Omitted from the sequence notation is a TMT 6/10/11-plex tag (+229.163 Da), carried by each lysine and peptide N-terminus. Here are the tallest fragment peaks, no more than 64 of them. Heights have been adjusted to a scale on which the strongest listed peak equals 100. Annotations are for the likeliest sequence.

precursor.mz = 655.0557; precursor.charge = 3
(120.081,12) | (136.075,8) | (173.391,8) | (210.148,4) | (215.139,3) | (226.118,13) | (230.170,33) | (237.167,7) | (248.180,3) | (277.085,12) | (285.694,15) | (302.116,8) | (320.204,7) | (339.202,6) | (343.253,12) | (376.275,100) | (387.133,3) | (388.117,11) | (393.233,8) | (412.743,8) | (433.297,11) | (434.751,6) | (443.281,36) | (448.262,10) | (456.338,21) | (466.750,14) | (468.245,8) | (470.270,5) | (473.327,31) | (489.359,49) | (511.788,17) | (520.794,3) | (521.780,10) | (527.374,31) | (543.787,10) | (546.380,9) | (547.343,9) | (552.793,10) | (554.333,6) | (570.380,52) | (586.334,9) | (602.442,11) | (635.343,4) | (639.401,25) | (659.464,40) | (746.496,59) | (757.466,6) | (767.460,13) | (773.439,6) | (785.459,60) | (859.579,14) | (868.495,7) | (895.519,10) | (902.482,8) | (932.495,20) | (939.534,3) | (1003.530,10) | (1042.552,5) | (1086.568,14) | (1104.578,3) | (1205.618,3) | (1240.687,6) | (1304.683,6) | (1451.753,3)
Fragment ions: internal-TL (215.139) | intact tag (230.170) | internal-EM[+15.9949] (277.085) | b1 (343.253) | y1 (376.275) | b2 (456.338) | y2 (489.359) | b3 (527.374) | y3 (602.442) | y4 (659.464) | y5 (746.496) | a5 (757.466) | b5 (785.459) | y6 (859.579) | b6-CH4SO (868.495) | b6 (932.495) | b7-CH4SO (939.534) | b7 (1003.530) | b8-H2O (1086.568) | b8 (1104.578) | b10 (1304.683)
Match: LLAEEM[+15.9949]ATLSGLLK, 0.99
Precursor mass error: -1.2 ppm
Matched intensity: 53%
Bond coverage: 12 of 13
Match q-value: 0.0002
Source protein: LD34147p (Dmel\CG5080, Q7K3E2)
Organism: Drosophila melanogaster
Observed mass: 1962.145 Da

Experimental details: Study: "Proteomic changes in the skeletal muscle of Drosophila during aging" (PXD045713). The sample comes from Drosophila melanogaster. The sample: run type: fraction series; strain: w1118; material: thorax (skeletal muscle), male; mixed conditions: age 1 week and 8 weeks; fraction: 10. Digestion was done with trypsin. Mass spectrometer: Orbitrap Fusion. Fragmentation method: HCD.